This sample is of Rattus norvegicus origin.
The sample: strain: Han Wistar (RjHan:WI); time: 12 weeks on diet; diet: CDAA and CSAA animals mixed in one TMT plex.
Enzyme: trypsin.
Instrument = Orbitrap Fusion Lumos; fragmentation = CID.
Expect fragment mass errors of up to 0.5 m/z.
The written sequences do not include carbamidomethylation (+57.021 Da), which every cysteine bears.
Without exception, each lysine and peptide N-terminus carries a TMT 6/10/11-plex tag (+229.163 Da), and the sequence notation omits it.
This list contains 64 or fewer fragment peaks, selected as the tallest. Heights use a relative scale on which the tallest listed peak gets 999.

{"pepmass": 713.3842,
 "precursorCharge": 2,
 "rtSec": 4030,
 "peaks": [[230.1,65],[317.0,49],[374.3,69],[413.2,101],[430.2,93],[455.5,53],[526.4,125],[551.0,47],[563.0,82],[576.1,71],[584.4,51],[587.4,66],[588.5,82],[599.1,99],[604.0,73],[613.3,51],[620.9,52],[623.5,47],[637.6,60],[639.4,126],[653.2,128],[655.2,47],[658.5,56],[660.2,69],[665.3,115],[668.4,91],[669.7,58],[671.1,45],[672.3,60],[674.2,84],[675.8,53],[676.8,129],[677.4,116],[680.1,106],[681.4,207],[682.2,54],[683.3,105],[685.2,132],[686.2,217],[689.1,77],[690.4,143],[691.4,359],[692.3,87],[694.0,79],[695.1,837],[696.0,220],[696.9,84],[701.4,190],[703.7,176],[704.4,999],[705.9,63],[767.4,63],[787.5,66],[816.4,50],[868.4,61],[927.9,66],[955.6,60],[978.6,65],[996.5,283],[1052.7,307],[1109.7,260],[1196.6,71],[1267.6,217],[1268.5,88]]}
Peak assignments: b2 = 374.3, y4-NH3 = 413.2, y4 = 430.2, b5 = 639.4, precursor-H2O(2+) = 704.4, b7 = 767.4, y8 = 787.5, b8 = 868.4, y10 = 955.6, b9-H2O = 978.6, b9 = 996.5, y11 = 1052.7, y12 = 1109.7
Top hit: SGPPAGATQPSAR (0.99)
Elemental formula: C57[13C]4H101N18[15N]O20; Calculated monoisotopic mass: 1424.7575 Da; Explained intensity: 31%; Cleavages seen: 7 of 12; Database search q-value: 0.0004; From protein: Iron-sulfur cluster assembly factor IBA57, mitochondrial (Iba57, D4ADG2); Precursor neutral mass: 1424.754 Da